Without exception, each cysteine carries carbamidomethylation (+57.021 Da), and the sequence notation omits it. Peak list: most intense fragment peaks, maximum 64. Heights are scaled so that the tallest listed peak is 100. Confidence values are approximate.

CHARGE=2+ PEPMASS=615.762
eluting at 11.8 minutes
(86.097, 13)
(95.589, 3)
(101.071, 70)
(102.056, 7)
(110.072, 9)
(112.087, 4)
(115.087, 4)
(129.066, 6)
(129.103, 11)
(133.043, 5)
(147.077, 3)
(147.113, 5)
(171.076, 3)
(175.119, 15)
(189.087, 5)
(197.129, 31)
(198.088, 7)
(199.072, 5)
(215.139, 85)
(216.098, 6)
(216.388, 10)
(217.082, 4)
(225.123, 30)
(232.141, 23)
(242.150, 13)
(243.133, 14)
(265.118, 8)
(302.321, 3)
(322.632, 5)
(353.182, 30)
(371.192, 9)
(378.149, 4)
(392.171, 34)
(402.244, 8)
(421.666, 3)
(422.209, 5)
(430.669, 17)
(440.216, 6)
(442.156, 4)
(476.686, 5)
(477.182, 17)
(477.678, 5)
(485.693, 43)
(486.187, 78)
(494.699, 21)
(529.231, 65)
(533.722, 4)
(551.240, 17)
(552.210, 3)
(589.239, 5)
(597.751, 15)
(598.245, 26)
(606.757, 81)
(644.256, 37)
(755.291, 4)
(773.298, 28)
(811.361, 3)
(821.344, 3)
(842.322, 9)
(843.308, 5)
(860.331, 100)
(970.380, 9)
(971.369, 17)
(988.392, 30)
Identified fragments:
* 86.10 = immonium L/I
* 101.07 = immonium Q
* 102.06 = a1
* 110.07 = immonium H
* 112.09 = immonium R-NH3
* 133.04 = immonium C(cam)
* 175.12 = y1
* 189.09 = internal SE-CO
* 198.09 = internal QS-H2O
* 199.07 = internal SE-H2O
* 215.14 = a2
* 216.10 = internal QS
* 217.08 = internal SE
* 225.12 = b2-H2O
* 232.14 = y2
* 242.15 = internal LQ
* 243.13 = b2
* 322.63 = y5++
* 353.18 = b3-H2O
* 371.19 = b3
* 378.15 = y6-H2O++
* 392.17 = y3
* 421.67 = y7-H2O++
* 430.67 = y7++
* 440.22 = b4-H2O
* 485.69 = y8-H2O++
* 486.19 = y8-NH3++
* 494.70 = y8++
* 529.23 = y4
* 551.24 = y9++
* 606.76 = parent-H2O++
* 644.26 = y5
* 755.29 = y6-H2O
* 773.30 = y6
* 821.34 = b7-H2O
* 842.32 = y7-H2O
* 843.31 = y7-NH3
* 860.33 = y7
* 970.38 = y8-H2O
* 971.37 = y8-NH3
* 988.39 = y8
Best hit: ELQSEDHCGR, probability 99%
PTMs: only the fixed ones
Molecular formula: C47H75N17O20S
Theoretical neutral mass: 1229.5095 Da
Backbone bonds with an ion: 9 of 9
Observed mass: 1229.509 Da
Order taken from the database: none

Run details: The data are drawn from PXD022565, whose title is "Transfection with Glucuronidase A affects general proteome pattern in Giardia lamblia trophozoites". The sample was sourced from Giardia duodenalis assemblage B. The sample: strain: WBC6; material: trophozoites; genotype: wild type (untransfected); medium: modified TYI-S-33. The proteins were cleaved with trypsin. Tandem mass spectra were obtained on Q Exactive HF by means of HCD fragmentation.